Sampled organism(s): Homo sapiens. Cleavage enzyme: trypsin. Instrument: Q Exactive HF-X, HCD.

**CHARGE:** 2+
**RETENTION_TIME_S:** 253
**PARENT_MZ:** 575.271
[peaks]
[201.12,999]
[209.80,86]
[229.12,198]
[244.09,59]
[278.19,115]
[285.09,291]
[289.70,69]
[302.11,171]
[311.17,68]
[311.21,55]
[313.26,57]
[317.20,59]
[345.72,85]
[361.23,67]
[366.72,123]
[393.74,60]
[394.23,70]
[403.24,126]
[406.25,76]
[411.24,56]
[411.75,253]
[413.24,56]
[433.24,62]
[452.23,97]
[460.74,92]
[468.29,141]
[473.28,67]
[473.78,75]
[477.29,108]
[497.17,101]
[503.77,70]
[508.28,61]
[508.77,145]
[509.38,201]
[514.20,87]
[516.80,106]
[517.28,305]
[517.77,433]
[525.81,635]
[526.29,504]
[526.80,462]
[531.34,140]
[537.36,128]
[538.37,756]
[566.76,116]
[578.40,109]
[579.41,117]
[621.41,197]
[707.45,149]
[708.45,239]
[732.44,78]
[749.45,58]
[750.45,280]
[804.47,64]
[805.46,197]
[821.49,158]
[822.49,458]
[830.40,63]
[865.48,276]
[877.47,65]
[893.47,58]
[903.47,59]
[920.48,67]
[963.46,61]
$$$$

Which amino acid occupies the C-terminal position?
Lysine (K)

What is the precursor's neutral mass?
With 1.00728 as the proton mass, (m/z − 1.00728) × 2 = 1148.527 Da.

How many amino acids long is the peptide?
It contains 9 residues.

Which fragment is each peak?
538.37 → y5
526.29 → parent-98^2
750.45 → y7-98
865.48 → y8-98
621.41 → y6-98
302.11 → b2
566.76 → parent-17^2
514.20 → b4-98
830.40 → b7-98
433.24 → y8-98^2
963.46 → y8
317.20 → int PGR[+6.0201]
311.21 → y6-98^2

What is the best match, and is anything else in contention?
WDET[+79.9663]PGR[+6.0201]AK[+4.0251]
Match confidence: 99%
Other candidates: none

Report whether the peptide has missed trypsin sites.
No missed cleavages.